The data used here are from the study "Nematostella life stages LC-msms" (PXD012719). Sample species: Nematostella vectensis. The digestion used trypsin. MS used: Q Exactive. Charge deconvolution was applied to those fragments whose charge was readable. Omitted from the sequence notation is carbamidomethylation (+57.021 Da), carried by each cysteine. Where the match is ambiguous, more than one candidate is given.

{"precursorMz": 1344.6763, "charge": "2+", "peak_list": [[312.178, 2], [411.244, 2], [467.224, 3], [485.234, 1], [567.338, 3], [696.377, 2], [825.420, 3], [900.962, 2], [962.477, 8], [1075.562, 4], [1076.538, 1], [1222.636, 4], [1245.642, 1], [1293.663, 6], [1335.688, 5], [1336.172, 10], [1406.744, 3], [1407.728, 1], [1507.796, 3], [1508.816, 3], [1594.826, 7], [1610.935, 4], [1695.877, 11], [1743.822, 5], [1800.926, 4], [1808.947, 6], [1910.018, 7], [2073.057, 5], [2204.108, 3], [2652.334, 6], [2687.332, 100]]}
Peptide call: EAGNIMYTLTSTIAFLHEEGVVHR (0.99)
Mods: none
Molecular formula: C119H186N32O37S
Monoisotopic mass: 2687.3377 Da
Mass error: +0.1 ppm
Intensity explained: 41%
Bond coverage: 17 of 23
From protein: non-specific serine/threonine protein kinase (NEMVEDRAFT_v1g135493, A7SWM6)
Protein positions: 449-472
Organism: Nematostella vectensis
Neutral mass: 2687.338 Da
Order taken from the database: E1-I5, G20-V21, H23-R24
Peak assignments: {"312.178": "y2", "411.244": "y3", "467.224": "b5-18", "485.234": "b5", "567.338": "y5", "696.377": "y6", "825.420": "y7", "962.477": "y8", "1075.562": "y9", "1222.636": "y10", "1293.663": "y11", "1336.172": "parent-17^2", "1406.744": "y12", "1507.796": "y13", "1594.826": "y14", "1695.877": "y15", "1808.947": "y16", "1910.018": "y17", "2073.057": "y18", "2204.108": "y19"}